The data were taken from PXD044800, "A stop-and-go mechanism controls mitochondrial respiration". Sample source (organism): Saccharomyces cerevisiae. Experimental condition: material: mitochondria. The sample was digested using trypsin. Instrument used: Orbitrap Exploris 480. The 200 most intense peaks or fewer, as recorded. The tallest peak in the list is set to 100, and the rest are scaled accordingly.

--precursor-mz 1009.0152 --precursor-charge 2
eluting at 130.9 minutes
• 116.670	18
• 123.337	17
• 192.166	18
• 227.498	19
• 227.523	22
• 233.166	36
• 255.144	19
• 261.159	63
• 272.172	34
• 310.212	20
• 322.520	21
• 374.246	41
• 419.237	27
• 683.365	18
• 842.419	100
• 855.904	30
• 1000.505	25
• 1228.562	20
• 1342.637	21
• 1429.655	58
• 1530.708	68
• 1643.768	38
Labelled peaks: 272.172 y2 +PR | 419.237 y3 +F | 842.419 y6 +PYY | 1000.505 y8 +GT | 1228.562 y10 +NN | 1342.637 y11 +N | 1429.655 y12 +S | 1530.708 y13 +T | 1643.768 y14 +L | 261.159 b2 +LF | 374.246 b3 +I | 255.144 y2-NH3 | 233.166 a2
Likeliest peptide: LFILTSNNNGTPYYFPR - almost certain
Mods: none | Formula: C95H137N23O26 | Precursor error: +2.6 ppm | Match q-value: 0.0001 | Protein match: Small ribosomal subunit protein mS42 (RSM26, P47141) | Location: 163-179 | Observed mass: 2016.016 Da | Stretches of unproven order: L1-F2, G10-T11, P12-Y14, P16-R17